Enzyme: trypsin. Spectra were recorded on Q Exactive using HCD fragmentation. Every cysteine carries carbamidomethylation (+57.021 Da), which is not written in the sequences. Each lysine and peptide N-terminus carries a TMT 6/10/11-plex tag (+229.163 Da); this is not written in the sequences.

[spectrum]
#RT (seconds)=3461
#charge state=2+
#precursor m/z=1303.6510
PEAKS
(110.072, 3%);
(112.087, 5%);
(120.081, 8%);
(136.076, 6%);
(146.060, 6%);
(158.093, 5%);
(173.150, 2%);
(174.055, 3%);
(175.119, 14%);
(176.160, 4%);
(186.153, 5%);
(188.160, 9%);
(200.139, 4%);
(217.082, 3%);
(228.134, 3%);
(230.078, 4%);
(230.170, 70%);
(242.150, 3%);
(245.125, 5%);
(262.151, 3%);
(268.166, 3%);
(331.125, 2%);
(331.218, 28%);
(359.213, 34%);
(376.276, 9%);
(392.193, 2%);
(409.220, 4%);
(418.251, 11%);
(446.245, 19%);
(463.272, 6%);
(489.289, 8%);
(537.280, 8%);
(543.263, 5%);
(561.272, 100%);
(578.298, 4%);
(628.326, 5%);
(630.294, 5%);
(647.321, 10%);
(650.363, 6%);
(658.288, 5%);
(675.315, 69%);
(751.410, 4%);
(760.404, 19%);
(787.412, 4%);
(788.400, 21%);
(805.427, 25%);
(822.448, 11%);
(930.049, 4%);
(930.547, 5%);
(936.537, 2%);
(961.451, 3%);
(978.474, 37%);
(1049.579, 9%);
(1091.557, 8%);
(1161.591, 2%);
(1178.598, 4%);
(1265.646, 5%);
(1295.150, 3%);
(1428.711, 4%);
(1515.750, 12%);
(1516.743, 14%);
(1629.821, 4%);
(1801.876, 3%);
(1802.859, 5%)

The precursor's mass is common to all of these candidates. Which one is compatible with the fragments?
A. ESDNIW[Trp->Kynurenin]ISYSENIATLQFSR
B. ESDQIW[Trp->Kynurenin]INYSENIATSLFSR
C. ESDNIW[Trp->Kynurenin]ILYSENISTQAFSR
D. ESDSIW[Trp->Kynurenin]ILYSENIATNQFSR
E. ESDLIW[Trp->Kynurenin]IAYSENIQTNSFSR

Candidate A: ESDNIW[Trp->Kynurenin]ISYSENIATLQFSR.

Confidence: probable, 90%
Peaks accounted for:
112.087 → imm R-NH3
120.081 → imm F
136.076 → imm Y
158.093 → y1-NH3
175.119 → y1
200.139 → int NI-CO
217.082 → int SE
228.134 → int NI
230.078 → int DN
230.170 → intact tag
242.150 → int LQ
245.125 → y2-NH3
262.151 → y2
331.125 → int SEN
331.218 → a1
359.213 → b1
392.193 → y3-NH3
409.220 → y3
418.251 → a2
446.245 → b2
537.280 → y4
543.263 → b3-H2O
561.272 → b3
647.321 → a4
650.363 → y5
658.288 → b4-NH3
675.315 → b4
751.410 → y6
760.404 → a5
788.400 → b5
805.427 → y7-NH3
822.448 → y7
961.451 → b6-NH3
978.474 → b6
1049.579 → y9
1091.557 → b7
1161.591 → y10-NH3
1178.598 → b8
1265.646 → y11
1295.150 → precursor-NH3^2+
1515.750 → y13
1516.743 → y13 13C
1801.876 → y15-NH3